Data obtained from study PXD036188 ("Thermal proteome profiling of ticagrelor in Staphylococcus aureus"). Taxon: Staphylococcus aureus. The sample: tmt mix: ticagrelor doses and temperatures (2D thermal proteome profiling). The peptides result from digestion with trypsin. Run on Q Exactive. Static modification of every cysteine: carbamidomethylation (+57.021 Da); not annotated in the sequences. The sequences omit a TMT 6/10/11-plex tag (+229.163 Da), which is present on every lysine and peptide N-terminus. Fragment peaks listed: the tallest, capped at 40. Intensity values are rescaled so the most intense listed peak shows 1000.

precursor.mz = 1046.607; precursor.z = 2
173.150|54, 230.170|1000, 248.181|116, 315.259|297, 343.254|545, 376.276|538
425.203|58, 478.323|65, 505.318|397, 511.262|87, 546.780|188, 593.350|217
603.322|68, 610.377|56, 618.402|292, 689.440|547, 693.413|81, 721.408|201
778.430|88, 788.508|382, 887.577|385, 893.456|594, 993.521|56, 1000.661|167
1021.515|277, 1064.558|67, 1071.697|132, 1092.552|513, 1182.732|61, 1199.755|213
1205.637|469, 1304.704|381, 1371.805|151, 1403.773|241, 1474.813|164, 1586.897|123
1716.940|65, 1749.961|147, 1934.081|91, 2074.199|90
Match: IYSQGDQAIVVAIEK
ID confidence: 0.99
Elemental formula: C89[13C]8H160N20[15N]2O28; Cleavages seen: 14 of 14; Residues whose order the peaks leave open: none
Fragment matches:
173.150|54 (?), 230.170|1000 (tag ion), 248.181|116 (?), 315.259|297 (a1), 343.254|545 (b1), 376.276|538 (y1)
425.203|58 (?), 478.323|65 (a2), 505.318|397 (y2), 511.262|87 (?), 546.780|188 (?), 593.350|217 (b3)
603.322|68 (?), 610.377|56 (?), 618.402|292 (y3), 689.440|547 (y4), 693.413|81 (a4), 721.408|201 (b4)
778.430|88 (b5), 788.508|382 (y5), 887.577|385 (y6), 893.456|594 (b6), 993.521|56 (a7), 1000.661|167 (y7)
1021.515|277 (b7), 1064.558|67 (a8), 1071.697|132 (y8), 1092.552|513 (b8), 1182.732|61 (y9-NH3), 1199.755|213 (y9)
1205.637|469 (b9), 1304.704|381 (b10), 1371.805|151 (y11), 1403.773|241 (b11), 1474.813|164 (b12), 1586.897|123 (y13)
1716.940|65 (b14), 1749.961|147 (y14), 1934.081|91 (?), 2074.199|90 (?)